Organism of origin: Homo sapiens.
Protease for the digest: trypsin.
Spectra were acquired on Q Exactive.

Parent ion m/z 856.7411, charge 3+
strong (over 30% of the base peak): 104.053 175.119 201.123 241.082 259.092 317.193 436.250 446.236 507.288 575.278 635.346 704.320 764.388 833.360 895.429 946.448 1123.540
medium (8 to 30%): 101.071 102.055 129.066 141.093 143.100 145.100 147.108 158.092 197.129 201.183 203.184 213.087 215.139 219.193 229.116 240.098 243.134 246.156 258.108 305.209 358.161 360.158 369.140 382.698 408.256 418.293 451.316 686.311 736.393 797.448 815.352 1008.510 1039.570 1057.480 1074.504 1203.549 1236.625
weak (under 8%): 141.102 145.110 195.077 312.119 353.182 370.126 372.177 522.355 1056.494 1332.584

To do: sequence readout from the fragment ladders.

The neutral mass of the precursor (m/z 856.7411, 3+) is 2567.201 Da.

The y series goes from the C-terminus, and its starting value is water plus a proton (19.018):
y1 175.119: +156.101 = R
y2 246.156: +71.037 = A
y3 317.193: +71.037 = A
y4 446.236: +129.043 = E
y5 575.278: +129.042 = E
y6 704.320: +129.042 = E
y7 833.360: +129.040 = E
y8 946.448: +113.088 = L/I
y9 1074.504: +128.056 = Q
y10 1203.549: +129.045 = E
y11 1332.584: +129.035 = E
From the last y ion to the whole peptide (MH+): 1235.62 = a stretch of undetermined residues

b ladder, read from the N-terminal end, beginning with a proton (1.007):
b1 436.250: +435.243 = M with the terminal +304.21
b2 507.288: +71.038 = A
b3 635.346: +128.058 = Q
b4 764.388: +129.042 = tentatively E
b5 895.429: +131.041 = M
b6 1008.510: +113.081 = L/I
b7 1123.540: +115.030 = D
b8 1236.625: +113.085 = L/I

Result: [iTRAQ8plex]-MAQ<gap 129.042>MLDLEEQLEEEEAAR, incomplete where a mass is shown. L is written for L/I.

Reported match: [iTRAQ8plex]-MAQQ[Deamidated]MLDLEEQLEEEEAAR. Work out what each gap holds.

- Q[Deamidated]: calculated 129.043, observed 129.042
Total: 2567.204 Da calculated, 2567.201 Da from the precursor.

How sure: 0.98
Interpreted peaks: 101.071 (immonium Q), 102.055 (immonium E), 104.053 (immonium M), 158.092 (y1-NH3), 175.119 (y1), 201.123 (LD-CO internal), 215.139 (LE-CO internal), 229.116 (LD internal), 241.082 (EE-H2O internal), 243.134 (LE internal), 246.156 (y2), 258.108 (QQ[Deamidated] internal), 259.092 (EE internal), 305.209 (whole tag), 317.193 (y3), 358.161 (DLE internal), 360.158 (MLD internal), 372.177 (LEE internal), 408.256 (a1), 436.250 (b1), 446.236 (y4), 507.288 (b2), 575.278 (y5), 635.346 (b3), 686.311 (y6-H2O), 704.320 (y6), 736.393 (a4), 764.388 (b4), 815.352 (y7-H2O), 833.360 (y7), 895.429 (b5), 946.448 (y8), 1008.510 (b6), 1056.494 (y9-H2O), 1057.480 (y9-NH3), 1074.504 (y9), 1123.540 (b7), 1203.549 (y10), 1236.625 (b8), 1332.584 (y11)